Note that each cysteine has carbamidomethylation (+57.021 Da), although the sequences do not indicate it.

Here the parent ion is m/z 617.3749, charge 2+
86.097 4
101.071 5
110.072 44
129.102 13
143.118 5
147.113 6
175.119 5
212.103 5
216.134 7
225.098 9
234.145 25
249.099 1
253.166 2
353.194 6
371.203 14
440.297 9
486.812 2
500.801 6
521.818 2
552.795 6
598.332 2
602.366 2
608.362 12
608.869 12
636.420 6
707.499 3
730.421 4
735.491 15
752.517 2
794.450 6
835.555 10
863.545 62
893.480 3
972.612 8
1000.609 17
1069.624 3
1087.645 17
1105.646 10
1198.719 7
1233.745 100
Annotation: 147.113 [y1], 234.145 [y2], 371.203 [y3], 598.332 [y5], 794.450 [y7], 440.297 [b4], 636.420 [b6], 735.491 [b7], 863.545 [b8], 1000.609 [b9], 500.801 [b9^2+], 1087.645 [b10], 129.102 [y1-18], 216.134 [y2-18], 353.194 [y3-18], 1069.624 [b10-18], 143.118 [a2], 835.555 [a8], 972.612 [a9], 608.362 [precursor-18^2+], 608.869 [precursor-17^2+], 1233.745 [precursor], 225.098 [int HS], 86.097 [imm L/I], 101.071 [imm Q], 110.072 [imm H]
Leading candidate: GLIRPVVQHSK (99%)
Modified residues: none
Chemical formula: C55H96N18O14
Mass error: -0.1 ppm
Precursor neutral mass: 1232.735 Da
Order not shown by the fragments: G1-R4, P5-V6

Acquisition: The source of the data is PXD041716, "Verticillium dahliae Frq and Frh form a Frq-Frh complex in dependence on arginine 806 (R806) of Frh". Sample from Verticillium dahliae JR2. Sample details: strain: JR2; material: mycelium; medium: simulated xylem medium; time: 2 days; extract: GFP pull-down eluate. Enzyme: trypsin. MS/MS acquired on Q Exactive HF. Charge deconvolution was applied to those fragments whose charge was readable.